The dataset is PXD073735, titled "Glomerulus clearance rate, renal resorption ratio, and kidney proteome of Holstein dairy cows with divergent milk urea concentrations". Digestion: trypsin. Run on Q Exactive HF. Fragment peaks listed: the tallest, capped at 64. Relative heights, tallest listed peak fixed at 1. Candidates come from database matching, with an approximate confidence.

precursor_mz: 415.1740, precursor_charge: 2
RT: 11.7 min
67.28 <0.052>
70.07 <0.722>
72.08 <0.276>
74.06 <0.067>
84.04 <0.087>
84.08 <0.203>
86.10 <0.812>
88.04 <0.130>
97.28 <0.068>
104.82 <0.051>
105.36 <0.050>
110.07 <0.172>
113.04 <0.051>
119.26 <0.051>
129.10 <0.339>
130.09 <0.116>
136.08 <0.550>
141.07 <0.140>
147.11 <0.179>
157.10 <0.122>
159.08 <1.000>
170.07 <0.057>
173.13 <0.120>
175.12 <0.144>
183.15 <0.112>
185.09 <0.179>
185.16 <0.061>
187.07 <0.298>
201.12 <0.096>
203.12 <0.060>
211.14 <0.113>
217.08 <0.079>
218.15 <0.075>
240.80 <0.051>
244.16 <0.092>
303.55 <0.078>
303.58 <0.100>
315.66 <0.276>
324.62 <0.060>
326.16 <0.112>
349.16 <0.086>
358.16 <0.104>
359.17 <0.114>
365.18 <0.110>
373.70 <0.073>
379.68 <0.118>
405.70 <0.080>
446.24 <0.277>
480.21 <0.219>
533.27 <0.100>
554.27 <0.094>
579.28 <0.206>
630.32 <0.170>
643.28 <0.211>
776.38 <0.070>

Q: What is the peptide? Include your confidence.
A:
#1 DAYDM[Oxidation]AK [very high, 99%]

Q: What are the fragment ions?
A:
  84.08 K-NH3 immonium
  88.04 a1
  129.10 y1-H2O
  130.09 y1-NH3
  136.08 Y immonium
  147.11 y1
  159.08 a2
  187.07 b2
  201.12 y2-NH3
  218.15 y2
  365.18 y3
  480.21 y4
  579.28 y5-CH4SO
  643.28 y5

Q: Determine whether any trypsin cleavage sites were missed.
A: None were missed.

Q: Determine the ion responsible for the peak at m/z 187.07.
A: m/z 187.07 is due to b2, that is, the first 2 residues (DA), charge 1+.

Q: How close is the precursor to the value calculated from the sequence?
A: Calculated m/z: 415.1735; error: +1.3 ppm.

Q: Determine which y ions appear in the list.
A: y1, y2, y3, y4 and y5.